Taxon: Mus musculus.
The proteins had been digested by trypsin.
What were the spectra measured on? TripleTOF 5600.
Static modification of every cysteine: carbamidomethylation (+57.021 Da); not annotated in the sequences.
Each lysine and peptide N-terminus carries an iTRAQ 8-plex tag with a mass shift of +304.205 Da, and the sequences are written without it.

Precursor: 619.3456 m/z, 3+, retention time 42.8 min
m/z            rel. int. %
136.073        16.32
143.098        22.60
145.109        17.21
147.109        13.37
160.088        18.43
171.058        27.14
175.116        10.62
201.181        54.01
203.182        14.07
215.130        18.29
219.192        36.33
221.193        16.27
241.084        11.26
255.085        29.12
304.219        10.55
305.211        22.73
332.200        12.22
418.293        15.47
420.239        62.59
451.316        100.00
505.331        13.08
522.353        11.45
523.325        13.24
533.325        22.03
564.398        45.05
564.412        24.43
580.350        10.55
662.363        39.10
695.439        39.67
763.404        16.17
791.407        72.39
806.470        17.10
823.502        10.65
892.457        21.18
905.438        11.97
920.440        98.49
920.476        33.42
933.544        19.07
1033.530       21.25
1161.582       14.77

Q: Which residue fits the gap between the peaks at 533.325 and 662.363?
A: The separation is 129.038, consistent with glutamate (E) at residue mass 129.043.

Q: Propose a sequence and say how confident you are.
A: DLEEEIQMLK (confident)

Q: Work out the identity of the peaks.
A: 451.316: y1 | 920.440: b5 | 791.407: b4 | 420.239: b1 | 564.398: y2 | 695.439: y3 | 662.363: b3 | 305.211: cleaved tag | 533.325: b2 | 1033.530: b6 | 892.457: a5 | 806.470: y4-NH3 | 1161.582: b7 | 505.331: a2 | 823.502: y4

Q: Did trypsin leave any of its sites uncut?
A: No.

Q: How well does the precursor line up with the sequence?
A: m/z calculated: 619.3480. Resulting error: -3.9 ppm.

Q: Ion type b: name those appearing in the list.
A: b1, b2, b3, b4, b5, b6 and b7.